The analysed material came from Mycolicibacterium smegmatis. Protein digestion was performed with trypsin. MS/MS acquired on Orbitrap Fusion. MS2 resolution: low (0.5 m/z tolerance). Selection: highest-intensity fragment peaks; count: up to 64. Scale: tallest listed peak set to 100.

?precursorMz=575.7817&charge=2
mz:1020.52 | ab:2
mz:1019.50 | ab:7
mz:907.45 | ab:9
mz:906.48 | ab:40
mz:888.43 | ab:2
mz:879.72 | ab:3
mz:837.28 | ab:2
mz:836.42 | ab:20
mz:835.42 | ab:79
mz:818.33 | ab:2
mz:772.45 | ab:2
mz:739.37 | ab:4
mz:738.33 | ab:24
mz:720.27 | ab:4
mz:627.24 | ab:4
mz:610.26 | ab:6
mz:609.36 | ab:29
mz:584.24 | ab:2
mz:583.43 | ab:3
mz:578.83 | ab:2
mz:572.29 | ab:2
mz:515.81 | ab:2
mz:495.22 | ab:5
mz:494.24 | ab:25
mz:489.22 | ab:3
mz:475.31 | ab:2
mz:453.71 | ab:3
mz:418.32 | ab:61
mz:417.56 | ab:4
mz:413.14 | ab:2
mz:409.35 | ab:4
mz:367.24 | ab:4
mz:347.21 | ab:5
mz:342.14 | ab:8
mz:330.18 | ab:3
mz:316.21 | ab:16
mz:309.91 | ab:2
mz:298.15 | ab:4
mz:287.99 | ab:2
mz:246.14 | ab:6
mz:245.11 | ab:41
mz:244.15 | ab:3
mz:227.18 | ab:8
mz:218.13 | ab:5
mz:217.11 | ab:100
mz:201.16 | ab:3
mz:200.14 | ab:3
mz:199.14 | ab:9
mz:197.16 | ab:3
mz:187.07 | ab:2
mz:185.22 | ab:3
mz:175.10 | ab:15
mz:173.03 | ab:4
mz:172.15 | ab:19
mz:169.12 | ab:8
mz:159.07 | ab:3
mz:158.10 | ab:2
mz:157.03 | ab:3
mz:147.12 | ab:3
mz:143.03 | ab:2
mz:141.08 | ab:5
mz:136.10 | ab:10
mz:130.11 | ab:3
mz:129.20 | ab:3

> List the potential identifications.
MLAPEDFTAR
Confidence: confident, 99%

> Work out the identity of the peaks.
y1+ 175.10 | y2+ 246.14 | y3+ 347.21 | y4+ 494.24 | y5+ 609.36 | y6+ 738.33 | y7+ 835.42 | y7++ 418.32 | y8+ 906.48 | y8++ 453.71 | y9+ 1019.50 | b2+ 245.11 | b3+ 316.21 | b4+ 413.14 | y1-H2O+ 157.03 | y3-NH3+ 330.18 | y6-H2O+ 720.27 | y7-NH3+ 818.33 | y8-H2O+ 888.43 | b2-H2O+ 227.18 | b3-H2O+ 298.15 | a2+ 217.11 | y4+ 13C 495.22 | y5+ 13C 610.26 | y6+ 13C 739.37 | y7+ 13C 836.42 | y8+ 13C 907.45 | y9+ 13C 1020.52

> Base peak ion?
m/z 217.11 is identified as a2+, representing the first 2 residues (ML), charge 1+, minus CO.

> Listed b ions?
b2, b3 and b4.

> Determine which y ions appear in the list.
y1, y2, y3, y4, y5, y6, y7, y8 and y9.

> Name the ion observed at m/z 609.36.
The peak at m/z 609.36 comes from y5+, that is, the last 5 residues (DFTAR), charge 1+.